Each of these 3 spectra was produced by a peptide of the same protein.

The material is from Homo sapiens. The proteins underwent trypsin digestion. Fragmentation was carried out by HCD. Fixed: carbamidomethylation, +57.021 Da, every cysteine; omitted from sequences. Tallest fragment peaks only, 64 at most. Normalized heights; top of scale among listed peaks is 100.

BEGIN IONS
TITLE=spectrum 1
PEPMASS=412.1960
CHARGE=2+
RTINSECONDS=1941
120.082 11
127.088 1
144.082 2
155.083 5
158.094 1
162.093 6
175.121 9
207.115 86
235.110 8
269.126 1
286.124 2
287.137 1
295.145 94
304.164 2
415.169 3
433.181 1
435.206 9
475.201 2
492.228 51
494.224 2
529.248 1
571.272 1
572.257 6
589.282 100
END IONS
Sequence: SFPGMER (99%)
Matched peaks: y5 589.28, y5^2 295.15, a2 207.12, y4 492.23, imm. F 120.08, y1 175.12, y3 435.21, b2 235.11, y5-NH3 572.26, internal PG 155.08, internal PGME 415.17, y2 304.16, internal PGM 286.12, y4-NH3 475.20, y2-NH3 287.14, internal PG-CO 127.09, y1-NH3 158.09, y5-H2O 571.27

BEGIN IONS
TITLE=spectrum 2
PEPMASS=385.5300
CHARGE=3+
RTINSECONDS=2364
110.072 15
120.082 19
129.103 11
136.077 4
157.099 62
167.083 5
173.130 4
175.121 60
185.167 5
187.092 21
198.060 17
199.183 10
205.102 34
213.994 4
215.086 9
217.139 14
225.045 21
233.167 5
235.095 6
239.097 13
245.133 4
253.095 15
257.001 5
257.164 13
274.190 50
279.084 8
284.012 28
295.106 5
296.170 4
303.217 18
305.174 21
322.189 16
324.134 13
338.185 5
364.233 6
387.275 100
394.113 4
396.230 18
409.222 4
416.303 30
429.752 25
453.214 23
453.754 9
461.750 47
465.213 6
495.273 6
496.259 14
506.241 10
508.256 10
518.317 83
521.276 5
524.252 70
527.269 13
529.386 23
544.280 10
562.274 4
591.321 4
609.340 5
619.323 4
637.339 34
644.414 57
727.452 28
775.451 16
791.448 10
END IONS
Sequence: TMMM[+15.9949]DIIKR (85%); alternatively TMM[+15.9949]MDIIKR (5%)
Localization is not certain.
Matched peaks under the best match: y1 175.12, y5 644.41, y7^2 461.75, a2 205.10, y3 416.30, y6-CH4SO 727.45, y7-CH4SO^2 429.75, y4 529.39, y2 303.22, y6^2 396.23, y8^2 527.27, y6 791.45, b2-H2O 215.09, y8-CH4SO^2 495.27, y6-CH4SO^2 364.23, internal MM[+15.9949]D 394.11

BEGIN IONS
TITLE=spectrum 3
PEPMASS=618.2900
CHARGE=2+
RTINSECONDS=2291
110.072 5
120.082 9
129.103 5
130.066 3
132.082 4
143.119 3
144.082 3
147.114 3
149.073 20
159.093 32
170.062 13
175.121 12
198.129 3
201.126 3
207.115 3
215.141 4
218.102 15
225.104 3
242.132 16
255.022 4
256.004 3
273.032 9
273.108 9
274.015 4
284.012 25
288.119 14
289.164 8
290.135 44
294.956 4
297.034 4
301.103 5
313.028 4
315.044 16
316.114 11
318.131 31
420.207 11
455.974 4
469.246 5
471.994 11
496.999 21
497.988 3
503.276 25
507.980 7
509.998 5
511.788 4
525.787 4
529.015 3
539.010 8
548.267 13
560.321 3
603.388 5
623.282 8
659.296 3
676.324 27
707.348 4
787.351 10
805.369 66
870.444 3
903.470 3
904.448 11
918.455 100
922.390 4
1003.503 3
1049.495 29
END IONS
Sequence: WMIEQQMNR (99%)
Matched peaks: y7 918.46, y6 805.37, a2 290.14, imm. W 159.09, b2 318.13, y8 1049.50, y5 676.32, y4 548.27, y1 175.12, y3 420.21, y6-H2O 787.35, y2 289.16, y5-NH3 659.30

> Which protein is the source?
Flavin-containing monooxygenase 2 (FMO2, Q99518).

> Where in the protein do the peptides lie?
SFPGMER (159-165), WMIEQQMNR (254-262), TMMMDIIKR (404-412).

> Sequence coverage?
That is 25 of 535 residues, so 5%.